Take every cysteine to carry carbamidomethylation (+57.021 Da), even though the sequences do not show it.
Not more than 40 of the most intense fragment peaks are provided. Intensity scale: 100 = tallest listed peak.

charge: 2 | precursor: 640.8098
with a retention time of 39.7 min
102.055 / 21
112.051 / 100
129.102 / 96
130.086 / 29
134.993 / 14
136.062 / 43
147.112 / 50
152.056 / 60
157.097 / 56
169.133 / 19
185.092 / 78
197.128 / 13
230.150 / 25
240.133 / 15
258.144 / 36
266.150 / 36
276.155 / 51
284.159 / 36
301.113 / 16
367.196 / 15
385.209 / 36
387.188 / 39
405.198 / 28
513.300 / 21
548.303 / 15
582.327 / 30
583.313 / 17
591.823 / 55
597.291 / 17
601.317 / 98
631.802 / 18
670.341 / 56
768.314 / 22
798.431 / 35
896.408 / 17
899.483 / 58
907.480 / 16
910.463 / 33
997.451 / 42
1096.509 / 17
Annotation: y1 147.11, y2 276.16, y3 405.20, y5 601.32, y6 768.31, y7 896.41, y8 997.45, y10^2 597.29, b2 185.09, b3 284.16, b4 385.21, b5 513.30, y1-H2O 129.10, y1-NH3 130.09, y2-H2O 258.14, y3-H2O 387.19, y5-H2O 583.31, y6-H3PO4 670.34, y7-H3PO4 798.43, y8-H3PO4 899.48, y10-H3PO4^2 548.30, b3-H2O 266.15, b4-H2O 367.20, b6-H3PO4 582.33, b9-H3PO4 907.48, a2 157.10, prec-H3PO4^2 591.82, prec-H2O^2 631.80, internal-PV-CO 169.13, internal-PV 197.13, internal-TK 230.15, immonium E 102.06
Hits: {"SPVTKS[+79.9663]PVEEK": "99%"}
Cleavages seen: 9 of 10

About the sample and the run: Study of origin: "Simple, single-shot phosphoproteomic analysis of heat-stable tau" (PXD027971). Species listed for the study: Macaca mulatta and Rattus norvegicus. The sample: material: dorsolateral prefrontal cortex; time: 19.5 years of age; age group: aged, low tau phosphorylation; extract: heat-stable fraction, TiO2 phosphopeptide enrichment. The peptides result from digestion with trypsin. What were the spectra measured on? Q Exactive.